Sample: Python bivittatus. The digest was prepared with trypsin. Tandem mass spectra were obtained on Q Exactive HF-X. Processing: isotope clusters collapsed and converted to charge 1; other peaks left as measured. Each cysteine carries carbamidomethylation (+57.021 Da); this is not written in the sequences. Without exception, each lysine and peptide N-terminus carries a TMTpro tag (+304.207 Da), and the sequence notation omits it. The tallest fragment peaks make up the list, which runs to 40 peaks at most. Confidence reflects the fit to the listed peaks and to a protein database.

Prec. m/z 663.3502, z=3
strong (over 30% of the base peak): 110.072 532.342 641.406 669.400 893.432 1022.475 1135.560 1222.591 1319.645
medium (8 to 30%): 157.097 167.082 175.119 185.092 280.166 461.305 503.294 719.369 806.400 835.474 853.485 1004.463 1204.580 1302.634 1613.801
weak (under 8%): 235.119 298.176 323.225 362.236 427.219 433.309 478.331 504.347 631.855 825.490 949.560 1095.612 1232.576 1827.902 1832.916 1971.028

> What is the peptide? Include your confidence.
1. GVAHPSLESSSEQTVR [secure]

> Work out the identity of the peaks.
- 175.119: y1
- 503.294: y4
- 719.369: y6
- 806.400: y7
- 893.432: y8
- 1022.475: y9
- 1135.560: y10
- 1222.591: y11
- 1319.645: y12
- 362.236: b1
- 461.305: b2
- 532.342: b3
- 669.400: b4
- 853.485: b6
- 1095.612: b8
- 1613.801: b13
- 1004.463: y9-H2O
- 1204.580: y11-H2O
- 835.474: b6-H2O
- 433.309: a2
- 504.347: a3
- 641.406: a4
- 825.490: a6
- 157.097: int(PS-CO)
- 167.082: int(PS-H2O)
- 185.092: int(PS)
- 235.119: int(HP)
- 280.166: int(PSL-H2O)
- 298.176: int(PSL)
- 427.219: int(PSLE)
- 110.072: H immonium

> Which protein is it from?
Very long-chain specific acyl-CoA dehydrogenase, mitochondrial (ACADVL, A0A9F2RBI8), residues 536 to 551.

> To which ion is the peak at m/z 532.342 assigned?
mz=532.342; ion=b3; description=the first 3 residues (GVA), charge 1+

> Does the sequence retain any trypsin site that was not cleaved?
The peptide contains none.